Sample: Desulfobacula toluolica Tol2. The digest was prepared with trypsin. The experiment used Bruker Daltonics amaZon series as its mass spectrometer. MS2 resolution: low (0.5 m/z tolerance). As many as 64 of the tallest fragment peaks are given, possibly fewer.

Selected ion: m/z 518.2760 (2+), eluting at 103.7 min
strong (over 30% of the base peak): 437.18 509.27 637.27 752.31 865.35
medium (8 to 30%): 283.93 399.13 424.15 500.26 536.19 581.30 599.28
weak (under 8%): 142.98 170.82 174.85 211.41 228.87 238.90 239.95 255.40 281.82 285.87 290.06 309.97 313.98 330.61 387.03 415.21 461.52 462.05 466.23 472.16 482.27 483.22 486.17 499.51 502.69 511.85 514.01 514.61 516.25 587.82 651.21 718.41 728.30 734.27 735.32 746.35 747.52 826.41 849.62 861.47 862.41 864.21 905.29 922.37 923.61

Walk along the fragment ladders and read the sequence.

Given a precursor m/z of 518.2760 and a charge of 2+, the neutral mass equals 1034.537 Da.

y ions, from the C-terminus, starting at water plus a proton (19.018):
y2 290.06: +271.04 = a gap, perhaps D + R
y3 437.18: +147.12 = F
y4 536.19: +99.01 = V
y5 637.27: +101.08 = T
y6 752.31: +115.04 = D
y7 865.35: +113.04 = L/I
y8 922.37: +57.02 = G
Delta mass, final y ion to intact peptide (MH+): 113.17 = L/I

b series, N-terminal end first, starting from the mass of a proton (1.007):
b 283.93: +282.92 = a gap, perhaps P + W
b 399.13: +115.20 = D
b 500.26: +101.13 = T
b 599.28: +99.02 = V
b 746.35: +147.07 = F
b 861.47: +115.12 = D
Beyond the last b ion, up to the whole peptide (MH+, less water): 156.06 = R

The matching peptide is LGIDTVFDR; 1034.540 Da is its calculated mass. The masses do not tell L from I, so that choice is not read from the ladders.

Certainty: 99%
Explained peaks: 509.27 [precursor-H2O^2], 437.18 [y3], 752.31 [y6], 865.35 [y7], 637.27 [y5], 599.28 [b6], 399.13 [b4], 536.19 [y4], 581.30 [b6-H2O], 500.26 [b5], 424.15 [y7-H2O^2], 283.93 [b3], 861.47 [b8], 290.06 [y2], 482.27 [b5-H2O], 922.37 [y8], 862.41 [b8 isotope], 905.29 [y8-NH3], 746.35 [b7], 747.52 [b7 isotope]